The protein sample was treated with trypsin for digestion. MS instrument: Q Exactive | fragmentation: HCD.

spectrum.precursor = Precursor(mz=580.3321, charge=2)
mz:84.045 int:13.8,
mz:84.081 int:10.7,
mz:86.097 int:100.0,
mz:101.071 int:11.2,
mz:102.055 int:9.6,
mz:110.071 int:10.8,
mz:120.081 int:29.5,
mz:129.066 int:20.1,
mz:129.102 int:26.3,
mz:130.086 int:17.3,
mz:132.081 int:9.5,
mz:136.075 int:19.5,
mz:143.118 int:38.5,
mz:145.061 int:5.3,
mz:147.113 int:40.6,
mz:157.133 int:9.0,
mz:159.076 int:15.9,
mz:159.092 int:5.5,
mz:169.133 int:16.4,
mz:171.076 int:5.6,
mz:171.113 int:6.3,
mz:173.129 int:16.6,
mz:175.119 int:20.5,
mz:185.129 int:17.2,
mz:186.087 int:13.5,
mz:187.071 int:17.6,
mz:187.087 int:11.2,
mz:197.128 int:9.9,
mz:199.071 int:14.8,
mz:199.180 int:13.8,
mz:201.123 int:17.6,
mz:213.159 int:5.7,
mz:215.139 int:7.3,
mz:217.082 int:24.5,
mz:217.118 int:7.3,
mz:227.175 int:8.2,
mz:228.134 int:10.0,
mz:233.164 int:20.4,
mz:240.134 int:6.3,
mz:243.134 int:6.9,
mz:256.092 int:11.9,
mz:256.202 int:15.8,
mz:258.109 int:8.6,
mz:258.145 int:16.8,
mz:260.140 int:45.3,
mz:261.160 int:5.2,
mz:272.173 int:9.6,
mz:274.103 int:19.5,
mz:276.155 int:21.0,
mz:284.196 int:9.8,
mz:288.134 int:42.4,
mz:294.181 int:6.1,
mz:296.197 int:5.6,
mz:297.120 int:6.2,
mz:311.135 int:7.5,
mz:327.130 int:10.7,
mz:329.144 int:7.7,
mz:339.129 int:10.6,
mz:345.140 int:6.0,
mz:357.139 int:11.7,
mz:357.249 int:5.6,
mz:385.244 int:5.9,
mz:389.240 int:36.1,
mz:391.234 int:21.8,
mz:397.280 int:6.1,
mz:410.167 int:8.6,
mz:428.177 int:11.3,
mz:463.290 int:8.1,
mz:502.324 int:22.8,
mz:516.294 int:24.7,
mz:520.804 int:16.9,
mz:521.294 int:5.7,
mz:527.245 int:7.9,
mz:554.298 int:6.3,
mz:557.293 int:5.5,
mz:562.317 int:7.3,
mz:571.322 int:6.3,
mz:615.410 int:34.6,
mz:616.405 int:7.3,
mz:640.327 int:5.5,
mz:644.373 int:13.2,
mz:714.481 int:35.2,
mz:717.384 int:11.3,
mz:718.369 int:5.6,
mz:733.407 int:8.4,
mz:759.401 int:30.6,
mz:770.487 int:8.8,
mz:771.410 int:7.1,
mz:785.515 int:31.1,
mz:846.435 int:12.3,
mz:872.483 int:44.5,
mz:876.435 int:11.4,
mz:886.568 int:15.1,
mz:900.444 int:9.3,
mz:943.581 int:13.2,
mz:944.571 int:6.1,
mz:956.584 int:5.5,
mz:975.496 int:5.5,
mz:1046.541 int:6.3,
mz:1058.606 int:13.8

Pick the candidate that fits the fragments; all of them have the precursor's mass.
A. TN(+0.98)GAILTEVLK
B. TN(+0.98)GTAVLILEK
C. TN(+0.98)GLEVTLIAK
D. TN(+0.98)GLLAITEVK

Result: B, TN(+0.98)GTAVLILEK.

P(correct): 99%
Ions assigned:
Imm-E-H2O 84.045
Imm-K-NH3 84.081
Imm-L/I 86.097
Imm-E 102.055
y1-H2O 129.102
y1-NH3 130.086
y1 147.113
b2-H2O 199.071
b2 217.082
b3-H2O 256.092
y2-H2O 258.145
b3 274.103
y2 276.155
internal AVL 284.196
internal N(+0.98)GTA 345.140
b4-H2O 357.139
internal TAVL 385.244
y3 389.240
internal AVLI 397.280
b5-H2O 428.177
y9-H2O 2+ 463.290
y4 502.324
y10-H2O 2+ 520.804
y10-NH3 2+ 521.294
b6-H2O 527.245
parent-H2O 2+ 571.322
y5 615.410
b7-H2O 640.327
y6 714.481
y7 785.515
y8 886.568
y9 943.581
y10 1058.606